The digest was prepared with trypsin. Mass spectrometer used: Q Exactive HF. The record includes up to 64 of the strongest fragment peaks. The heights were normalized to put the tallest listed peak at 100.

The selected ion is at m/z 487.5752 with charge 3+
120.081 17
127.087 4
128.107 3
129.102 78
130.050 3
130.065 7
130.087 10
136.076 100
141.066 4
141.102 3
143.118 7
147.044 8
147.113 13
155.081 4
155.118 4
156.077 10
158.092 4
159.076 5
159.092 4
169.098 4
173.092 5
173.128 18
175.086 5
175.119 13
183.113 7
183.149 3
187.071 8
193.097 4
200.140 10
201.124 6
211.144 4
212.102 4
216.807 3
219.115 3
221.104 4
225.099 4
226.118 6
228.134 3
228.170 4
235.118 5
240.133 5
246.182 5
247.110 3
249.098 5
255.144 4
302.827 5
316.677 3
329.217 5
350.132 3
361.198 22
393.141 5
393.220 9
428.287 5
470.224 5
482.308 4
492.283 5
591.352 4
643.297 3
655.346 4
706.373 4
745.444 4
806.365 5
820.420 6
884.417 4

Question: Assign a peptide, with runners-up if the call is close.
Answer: YGEVKNDYVM[Oxidation]VK
Chance of being right: 99%

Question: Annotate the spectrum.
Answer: 136.076 is imm(Y), 129.102 is y1-H2O, 147.113 is y1, 130.087 is y1-NH3, 393.220 is y3, 820.420 is y7-CH4SO, 329.217 is y3-CH4SO, 428.287 is y4-CH4SO, 393.141 is internal NDY, 806.365 is b7, 246.182 is y2, 492.283 is y4, 228.170 is y2-H2O, 193.097 is a2, 591.352 is y5-CH4SO, 884.417 is y7, 706.373 is y6-CH4SO, 655.346 is y5, 350.132 is b3